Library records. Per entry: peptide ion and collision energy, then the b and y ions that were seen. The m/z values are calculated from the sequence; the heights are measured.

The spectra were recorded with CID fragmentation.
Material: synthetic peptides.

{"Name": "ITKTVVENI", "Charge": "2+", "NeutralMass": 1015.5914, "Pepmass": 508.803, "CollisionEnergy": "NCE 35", "mz": [215.14,246.14,321.71,343.23,375.19,386.23,401.74,443.26,444.28,452.26,474.26,543.35,573.32,642.42,674.37,771.46,802.47,885.50,903.51], "intensity": [274,537,11,200,558,42,11,411,695,116,705,663,74,1000,337,853,811,389,295], "assignment": ["b2","y2","b6++","b3","y3","b7++","y7++","b8++","b4","y8++","y4","b5","y5","b6","y6","b7","y7","b8","y8"]}

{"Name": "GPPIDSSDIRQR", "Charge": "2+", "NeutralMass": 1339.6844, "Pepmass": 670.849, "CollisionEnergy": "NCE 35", "mz": [252.13,303.18,365.22,431.23,459.28,480.25,488.74,519.76,567.28,572.36,583.79,593.81,642.34,654.31,687.39,769.34,774.42,861.45,976.48,1038.52,1089.56,1166.58,1186.62], "intensity": [69,111,56,792,42,319,28,14,28,1000,42,319,125,69,56,417,28,569,56,56,69,97,69], "assignment": ["b3","y2","b4","y7++","y3","b5","y8++","b10++","b6","y4","b11++","y10++","y11++","b7","y5","b8","y6","y7","y8","b10","y9","b11","y10"]}

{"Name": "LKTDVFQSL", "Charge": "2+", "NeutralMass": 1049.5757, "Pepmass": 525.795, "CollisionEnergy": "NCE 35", "mz": [219.13,242.19,279.17,343.23,347.19,416.73,458.26,460.25,469.25,494.26,557.33,593.33,704.40,708.36,809.40,832.46,919.49,937.50], "intensity": [292,167,42,42,167,42,125,1000,500,833,708,42,250,42,292,479,229,62], "assignment": ["y2","b2","b5++","b3","y3","b7++","b4","b8++","y8++","y4","b5","y5","b6","y6","y7","b7","b8","y8"]}

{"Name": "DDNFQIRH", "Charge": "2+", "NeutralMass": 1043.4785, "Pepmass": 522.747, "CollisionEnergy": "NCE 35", "mz": [156.08,231.06,312.18,345.10,350.70,407.72,425.26,445.21,465.23,492.17,553.32,620.23,700.39,733.32,814.43,889.42], "intensity": [200,30,210,50,30,670,200,90,1000,150,210,50,130,40,30,570], "assignment": ["y1","b2","y2","b3","y5++","y6++","y3","b7++","y7++","b4","y4","b5","y5","b6","y6","b7"]}

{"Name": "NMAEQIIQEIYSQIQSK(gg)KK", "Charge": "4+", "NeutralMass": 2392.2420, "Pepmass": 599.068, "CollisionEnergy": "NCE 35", "mz": [246.09,302.69,317.13,408.56,423.26,446.17,487.29,489.27,517.35,530.81,531.96,569.65,574.23,612.34,650.03,668.88,687.31,693.05,716.73,733.40,760.41,797.43,800.40,845.52,853.98,910.52,928.46,974.55,1057.50,1060.03], "intensity": [60,20,20,20,20,70,40,20,10,170,330,330,110,990,50,480,620,50,600,400,30,1000,110,10,200,30,30,20,100,10], "assignment": ["b2","y4++","b3","y9+++","y6++","b4","y7++","y11+++","y3","y8++","y12+++","y13+++","b5","y9++","y15+++","y10++","b6","y16+++","y17+++","y11++","y18+++","y12++","b7","y6","y13++","y14++","b8","y15++","b9","b17++"]}

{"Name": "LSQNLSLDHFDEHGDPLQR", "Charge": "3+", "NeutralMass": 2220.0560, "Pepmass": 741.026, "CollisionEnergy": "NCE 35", "mz": [411.71,443.22,476.24,504.76,513.31,533.75,556.31,607.28,628.34,635.81,643.34,675.81,685.36,733.33,768.86,789.87,797.37,822.42,833.38,854.88,871.45,889.93,946.95,951.46,959.95,1008.51,1010.98,1023.98,1054.49,1066.49,1155.58,1213.56,1270.61,1350.62,1399.65], "intensity": [70,50,160,20,770,20,80,60,240,20,20,300,160,80,40,180,30,40,1000,550,20,300,470,50,20,20,50,50,120,40,20,10,110,10,20], "assignment": ["y7++","b4","y8++","b9++","y4","y9++","b5","y10++","y5","b11++","b6","y11++","y6","y12++","b13++","y13++","b14++","y7","y14++","b15++","b8","y15++","y16++","y8","b17++","b9","y17++","b18++","y18++","y9","b10","y10","b11","y11","b12"]}